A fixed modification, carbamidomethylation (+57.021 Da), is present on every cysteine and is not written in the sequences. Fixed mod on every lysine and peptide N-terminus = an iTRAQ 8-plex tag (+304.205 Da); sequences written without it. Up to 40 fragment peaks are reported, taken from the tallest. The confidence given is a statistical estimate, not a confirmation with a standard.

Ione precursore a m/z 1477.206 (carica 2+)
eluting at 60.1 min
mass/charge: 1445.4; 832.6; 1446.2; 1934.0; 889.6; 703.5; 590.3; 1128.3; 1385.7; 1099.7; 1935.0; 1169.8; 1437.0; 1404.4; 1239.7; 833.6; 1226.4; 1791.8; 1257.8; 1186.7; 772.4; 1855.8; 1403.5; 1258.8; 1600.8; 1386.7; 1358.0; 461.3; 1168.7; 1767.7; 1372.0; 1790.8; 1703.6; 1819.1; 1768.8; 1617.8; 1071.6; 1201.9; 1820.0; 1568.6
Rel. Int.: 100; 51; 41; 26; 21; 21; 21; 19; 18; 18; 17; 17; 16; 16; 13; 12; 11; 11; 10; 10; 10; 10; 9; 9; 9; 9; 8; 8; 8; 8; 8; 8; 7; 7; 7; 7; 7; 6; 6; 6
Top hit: GVEIEGPLSAQTNW(diox)DIAHM(ox)ISGFE [80%] / GVEIEGPLSAQTNW(diox)DIAH(ox)MISGFE [5%]
Observed mass: 2952.397 Da
Assigned peaks (first sequence): 1568.6 y(13), 1767.7 y(15), 461.3 b(2), 590.3 b(3), 703.5 b(4), 832.6 b(5), 889.6 b(6), 1099.7 b(8), 1186.7 b(9), 1257.8 b(10), 1385.7 b(11), 1600.8 b(13), 1819.1 b(14), 1934.0 b(15), 1128.3 b(18)++, 1201.9 b(19)++, 1168.7 b(9)-H2O, 1239.7 b(10)-H2O, 1071.6 a(8), 1790.8 a(14), 833.6 b(5) isotope, 1258.8 b(10) isotope, 1386.7 b(11) isotope, 1768.8 y(15) isotope, 1820.0 b(14) isotope, 1935.0 b(15) isotope

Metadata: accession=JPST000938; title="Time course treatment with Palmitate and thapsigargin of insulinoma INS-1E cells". The analysed material came from Rattus rattus. Conditions of this sample: material: INS-1E insulinoma cells; strain: INS-1E. Proteins were cut into peptides with trypsin. The measurements used LTQ Orbitrap Velos as the mass spectrometer and CID for fragmentation. Fragments were measured at unit resolution, so match them within 0.5 m/z.